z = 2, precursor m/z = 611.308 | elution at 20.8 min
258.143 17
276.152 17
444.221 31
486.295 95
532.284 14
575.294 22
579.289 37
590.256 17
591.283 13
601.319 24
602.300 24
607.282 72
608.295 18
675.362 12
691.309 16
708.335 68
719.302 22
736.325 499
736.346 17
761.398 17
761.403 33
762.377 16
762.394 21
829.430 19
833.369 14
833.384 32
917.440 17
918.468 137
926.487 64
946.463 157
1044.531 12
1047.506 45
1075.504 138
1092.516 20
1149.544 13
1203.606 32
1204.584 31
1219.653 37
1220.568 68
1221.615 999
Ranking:
  RDTAYEPIEK	99%
Formula: C53H84N14O19 | Matched intensity: 81% | Bonds covered: 6 of 9 | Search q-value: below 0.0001 | Species: Chryseobacterium nematophagum | Observed mass: 1220.601 Da
Peak assignments: 276.152 [y2 +EK]; 486.295 [y4 +PI]; 444.221 [b4]; 607.282 [b5 +Y]; 736.325 [b6 +E]; 833.384 [b7 +P]; 946.463 [b8 +I]; 1075.504 [b9 +E]; 258.143 [y2-H2O]; 1047.506 [y9-H2O]; 590.256 [b5-NH3]; 719.302 [b6-NH3]; 579.289 [a5]; 708.335 [a6]; 918.468 [a8]; 602.300 [prec-H2O(2+)]; 1221.615 [prec]

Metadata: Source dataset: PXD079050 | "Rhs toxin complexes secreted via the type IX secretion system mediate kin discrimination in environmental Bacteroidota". Material from Chryseobacterium nematophagum was analysed. Sample details: material: culture supernatant (secreted proteins); time: overnight culture; extract: TCA precipitation. Proteolytic enzyme: trypsin. Source instrument: timsTOF HT.